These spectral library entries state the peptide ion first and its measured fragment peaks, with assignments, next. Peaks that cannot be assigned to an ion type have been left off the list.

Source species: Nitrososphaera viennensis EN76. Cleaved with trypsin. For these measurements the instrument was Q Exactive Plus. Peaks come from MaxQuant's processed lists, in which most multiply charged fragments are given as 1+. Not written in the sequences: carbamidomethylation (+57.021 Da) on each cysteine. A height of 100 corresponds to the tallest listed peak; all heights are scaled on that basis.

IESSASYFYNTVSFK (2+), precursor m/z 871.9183
120.081 5 immonium F
129.103 14 y1-H2O
130.086 4 y1-NH3
136.076 11 immonium Y
147.113 15 y1
157.061 4 SS-H2O internal
159.076 8 SA internal
175.071 4 SS internal
215.139 100 a2
217.081 4 ES internal
228.098 19 SSA-H2O internal
243.134 97 b2
246.109 5 SSA internal
294.181 10 y2
312.156 14 b3-H2O
330.165 18 b3
375.151 9 ESSA internal
381.214 46 y3
398.170 4 SYF internal
399.186 8 b4-H2O
480.280 13 y4
581.328 14 y5
695.377 27 y6
858.435 47 y7
1005.505 68 y8
1168.567 45 y9
1255.601 72 y10
1326.632 28 y11
1413.676 8 y12
1500.702 61 y13
ID confidence: confident, 99%

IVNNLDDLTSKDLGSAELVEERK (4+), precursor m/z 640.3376
185.165 100 a2
213.160 32 b2
214.119 10 VN internal
229.093 40 NN internal
303.214 9 y2
342.177 12 NNL internal
344.147 4 LDD internal
432.256 13 y3
441.247 4 b4
561.300 39 y4
660.368 45 y5
673.354 3 y12²⁺
773.454 22 y6
831.441 12 y15²⁺
887.981 7 y16²⁺
902.488 17 y7
973.534 9 y8
1117.587 4 y10
1345.710 9 y12
1560.825 10 y14
1889.972 11 y17
2005.006 53 y18
2118.099 29 y19
ID confidence: confident, 99%

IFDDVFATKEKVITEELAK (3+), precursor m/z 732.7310
200.139 3 y2-H2O
218.150 10 y2
233.165 100 a2
261.160 26 b2
330.129 13 DDV internal
331.233 6 y3
376.187 6 b3
378.130 12 FDD internal
460.274 5 y4
477.198 7 FDDV internal
491.212 7 b4
589.321 2 y5
690.362 15 y6
694.909 2 y12²⁺
730.424 6 y13²⁺
853.490 8 y15²⁺
902.526 16 y8
1030.620 6 y9
1159.667 8 y10
1388.795 2 y12
1821.002 16 y16
1936.024 99 y17
2083.103 84 y18
ID confidence: confident, 99%